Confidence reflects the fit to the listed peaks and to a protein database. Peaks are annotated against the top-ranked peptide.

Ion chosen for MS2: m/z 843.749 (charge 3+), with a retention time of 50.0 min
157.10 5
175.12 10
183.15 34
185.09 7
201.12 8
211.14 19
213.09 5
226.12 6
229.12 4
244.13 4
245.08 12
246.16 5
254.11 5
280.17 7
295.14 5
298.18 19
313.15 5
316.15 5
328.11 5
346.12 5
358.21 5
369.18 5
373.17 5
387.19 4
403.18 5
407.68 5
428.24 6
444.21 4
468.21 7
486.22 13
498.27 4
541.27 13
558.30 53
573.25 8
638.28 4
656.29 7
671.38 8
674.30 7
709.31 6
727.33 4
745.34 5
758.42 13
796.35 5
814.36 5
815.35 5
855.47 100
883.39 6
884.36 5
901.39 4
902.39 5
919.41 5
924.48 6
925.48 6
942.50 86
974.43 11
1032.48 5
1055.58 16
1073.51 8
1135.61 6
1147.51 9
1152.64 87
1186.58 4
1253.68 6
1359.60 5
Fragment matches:
| m/z | ion |
|---|---|
| 175.12 | y1 +R |
| 246.16 | y2 +A |
| 558.30 | y5 +PNT |
| 671.38 | y6 +L |
| 758.42 | y7 +S |
| 855.47 | y8 +P |
| 428.24 | y8++ |
| 942.50 | y9 +S |
| 1055.58 | y10 +I |
| 1152.64 | y11 +P |
| 1253.68 | y12 +T |
| 486.22 | b4 |
| 573.25 | b5 +S |
| 674.30 | b6 +T |
| 745.34 | b7 +A |
| 373.17 | b7++ |
| 919.41 | b9 +SS |
| 1032.48 | b10 +I |
| 1147.51 | b11 +D |
| 444.21 | y4-NH3 |
| 541.27 | y5-NH3 |
| 924.48 | y9-H2O |
| 925.48 | y9-NH3 |
| 1135.61 | y11-NH3 |
| 468.21 | b4-H2O |
| 656.29 | b6-H2O |
| 727.33 | b7-H2O |
| 814.36 | b8-H2O |
| 815.35 | b8-NH3 |
| 407.68 | b8-H2O++ |
| 901.39 | b9-H2O |
| 1359.60 | b13-H2O |
| 157.10 | SP-CO internal |
| 183.15 | PI-CO internal |
| 185.09 | SP internal |
| 201.12 | SI internal |
| 211.14 | PI internal |
| 229.12 | ID internal |
| 244.13 | DK internal |
| 245.08 | DE internal |
| 280.17 | PIS-H2O internal |
| 295.14 | PNT-H2O internal |
| 298.18 | PIS internal |
| 313.15 | PNT internal |
| 316.15 | SID internal |
| 328.11 | DET-H2O internal |
| 346.12 | DET internal |
| 403.18 | SSID internal |
Matches:
#1 [+42.0106]-ADKESTASSIDETPISPSLPNTAR | almost certain, 99%
Formula: C105H173N29O43 | Share of listed intensity explained: 88% | Cleavages seen: 17 of 23 | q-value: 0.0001 | Source protein: MKL/myocardin-like protein 2 (MMYC01_208417, A0A175VSX1) | Location: 2-25 | Observed mass: 2528.225 Da

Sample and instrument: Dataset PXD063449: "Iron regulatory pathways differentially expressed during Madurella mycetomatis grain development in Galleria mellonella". The sample was sourced from Madurella mycetomatis. Sample details: strain: MM55; material: mycelia; treatment: iron limitation; time: 7 days; medium: iron-deplete yeast nitrogen base with glucose and glutamine, pH 6.5; extract: SDS lysate, FASP tryptic digest. The digest was prepared with trypsin. Acquired on Q Exactive with HCD.